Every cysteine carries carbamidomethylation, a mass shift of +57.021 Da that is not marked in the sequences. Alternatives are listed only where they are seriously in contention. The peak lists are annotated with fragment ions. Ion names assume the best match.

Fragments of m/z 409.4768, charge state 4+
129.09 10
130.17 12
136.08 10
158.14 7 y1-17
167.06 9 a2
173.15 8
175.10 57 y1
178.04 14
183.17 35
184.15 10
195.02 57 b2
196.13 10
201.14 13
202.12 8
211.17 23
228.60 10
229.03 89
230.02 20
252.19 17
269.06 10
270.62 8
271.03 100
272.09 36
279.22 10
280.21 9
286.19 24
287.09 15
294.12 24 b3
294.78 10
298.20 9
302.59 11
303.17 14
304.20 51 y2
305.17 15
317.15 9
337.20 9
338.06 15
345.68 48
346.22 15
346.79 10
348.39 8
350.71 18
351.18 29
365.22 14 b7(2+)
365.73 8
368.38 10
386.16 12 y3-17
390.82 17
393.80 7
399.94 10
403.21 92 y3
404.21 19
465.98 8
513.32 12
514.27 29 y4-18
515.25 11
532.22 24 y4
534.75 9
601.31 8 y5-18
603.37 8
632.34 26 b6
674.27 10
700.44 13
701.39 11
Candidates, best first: {"GHVKPLPLSSSEVER": "99%"}
PTMs: none
Chemical formula: C71H119N21O23
Precursor error: -0.4 ppm
Cleavages seen: 8 of 14
From protein: Transcription termination/antitermination protein NusG (nusG, Q119S5)
Protein's organism: Trichodesmium erythraeum

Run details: This sample is of Trichodesmium erythraeum IMS101 origin. Recorded for this sample: strain: IMS101. The digestion used trypsin. Mass spectrometer: Orbitrap Fusion. Expect fragment mass errors of up to 0.5 m/z.